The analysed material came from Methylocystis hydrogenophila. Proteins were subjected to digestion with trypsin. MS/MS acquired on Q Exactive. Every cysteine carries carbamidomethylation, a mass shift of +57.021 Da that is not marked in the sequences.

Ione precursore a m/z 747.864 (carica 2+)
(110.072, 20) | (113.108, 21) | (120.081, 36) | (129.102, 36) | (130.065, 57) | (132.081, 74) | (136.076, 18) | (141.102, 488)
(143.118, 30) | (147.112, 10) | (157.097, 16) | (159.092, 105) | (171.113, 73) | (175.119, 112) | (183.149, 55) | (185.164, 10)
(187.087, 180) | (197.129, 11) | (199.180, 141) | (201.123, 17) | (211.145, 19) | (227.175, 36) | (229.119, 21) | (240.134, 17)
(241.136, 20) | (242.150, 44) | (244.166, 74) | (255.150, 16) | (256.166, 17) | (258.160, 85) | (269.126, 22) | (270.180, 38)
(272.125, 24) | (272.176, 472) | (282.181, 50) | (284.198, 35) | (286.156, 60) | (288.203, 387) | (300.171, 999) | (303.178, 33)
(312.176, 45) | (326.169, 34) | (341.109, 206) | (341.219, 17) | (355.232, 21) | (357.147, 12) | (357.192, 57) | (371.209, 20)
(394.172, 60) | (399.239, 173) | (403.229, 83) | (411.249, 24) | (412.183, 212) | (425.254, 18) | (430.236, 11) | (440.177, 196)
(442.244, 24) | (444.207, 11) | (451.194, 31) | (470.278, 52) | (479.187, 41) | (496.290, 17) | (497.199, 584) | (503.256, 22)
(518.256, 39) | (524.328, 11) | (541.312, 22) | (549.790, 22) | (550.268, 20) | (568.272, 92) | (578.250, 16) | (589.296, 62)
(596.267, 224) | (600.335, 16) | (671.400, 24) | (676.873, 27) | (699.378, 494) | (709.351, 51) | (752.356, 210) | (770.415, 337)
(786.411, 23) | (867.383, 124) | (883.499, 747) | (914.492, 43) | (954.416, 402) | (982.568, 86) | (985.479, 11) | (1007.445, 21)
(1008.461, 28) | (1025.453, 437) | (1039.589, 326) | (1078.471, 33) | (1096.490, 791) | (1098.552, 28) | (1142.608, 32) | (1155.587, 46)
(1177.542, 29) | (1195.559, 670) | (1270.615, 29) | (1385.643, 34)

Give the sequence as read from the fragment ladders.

Precursor m/z 747.864, charge 2+, neutral mass 1493.713 Da.

y series, C-terminal residue first, counted from water plus a proton (19.018):
y1 175.119: +156.101 = R
y2 288.203: +113.084 = L/I
y3 403.229: +115.026 = D
y4 518.256: +115.027 = D
y5 589.296: +71.040 = A
y6 752.356: +163.060 = Y
y7 867.383: +115.027 = D
y8 954.416: +87.033 = S
y9 1025.453: +71.037 = A
y10 1096.490: +71.037 = A
y11 1195.559: +99.069 = V
From: last y ion; to: whole peptide (MH+); difference: 299.16 = a gap that fits L/I + W (order open)

Start at 1.007 (a proton) and follow the b series from the N-terminus:
b2 300.171: +299.164 = a gap that fits L/I + W (order open)
b3 399.239: +99.068 = V
b4 470.278: +71.039 = A
b5 541.312: +71.034 = A

So far the sequence reads <299.164>VAASDYADDLR, with masses in place of the unread parts. Leu and Ile weigh the same, so both are written L.

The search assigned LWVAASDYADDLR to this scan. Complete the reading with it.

299.164 = LW (calculated 299.163)
The peptide's calculated mass is 1493.715 Da.

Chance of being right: 0.99
Ions assigned: 136.076 imm Y | 143.118 int(VA-CO) | 159.092 imm W | 171.113 int(VA) | 175.119 y1 | 201.123 int(DL-CO) | 229.119 int(DL) | 242.150 int(VAA) | 258.160 int(WV-CO) | 272.176 a2 | 286.156 int(WV) | 288.203 y2 | 300.171 b2 | 357.192 int(WVA) | 399.239 b3 | 403.229 y3 | 470.278 b4 | 518.256 y4 | 541.312 b5 | 589.296 y5 | 752.356 y6 | 867.383 y7 | 954.416 y8 | 1007.445 y9-H2O | 1025.453 y9 | 1078.471 y10-H2O | 1096.490 y10 | 1177.542 y11-H2O | 1195.559 y11